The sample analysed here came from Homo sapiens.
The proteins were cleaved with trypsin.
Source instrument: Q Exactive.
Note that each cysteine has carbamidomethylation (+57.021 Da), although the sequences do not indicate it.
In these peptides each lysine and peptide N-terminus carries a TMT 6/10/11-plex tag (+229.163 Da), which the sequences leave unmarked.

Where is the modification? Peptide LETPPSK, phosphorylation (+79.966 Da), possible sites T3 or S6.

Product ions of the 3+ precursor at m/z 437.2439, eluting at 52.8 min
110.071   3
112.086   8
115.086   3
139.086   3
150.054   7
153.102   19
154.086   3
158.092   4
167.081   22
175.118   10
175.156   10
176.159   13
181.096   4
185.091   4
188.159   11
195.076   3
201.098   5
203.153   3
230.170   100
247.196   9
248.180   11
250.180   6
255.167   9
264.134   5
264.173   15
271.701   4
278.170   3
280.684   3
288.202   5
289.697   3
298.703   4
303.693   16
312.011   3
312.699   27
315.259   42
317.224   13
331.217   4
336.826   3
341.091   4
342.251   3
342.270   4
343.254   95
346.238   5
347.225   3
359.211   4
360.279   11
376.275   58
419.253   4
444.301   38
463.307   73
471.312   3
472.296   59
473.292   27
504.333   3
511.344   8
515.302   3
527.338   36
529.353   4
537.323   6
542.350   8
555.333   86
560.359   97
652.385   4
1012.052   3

T3 bears the modification, and the peptide is LET[Phospho]PPSK. Localization to T3 is in line with y3^2+ at 280.684, y2 at 463.307 and y3 at 560.359; localization to S6 is not.

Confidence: 99%
Peak assignments: int. PS-18 = 167.081; int. PS = 185.091; intact tag = 230.170; y3^2+ = 280.684; a1 = 315.259; b1 = 343.254; y1 = 376.275; a2 = 444.301; y2 = 463.307; b2 = 472.296; y3-18 = 542.350; b3-98 = 555.333; y3 = 560.359; b4-98 = 652.385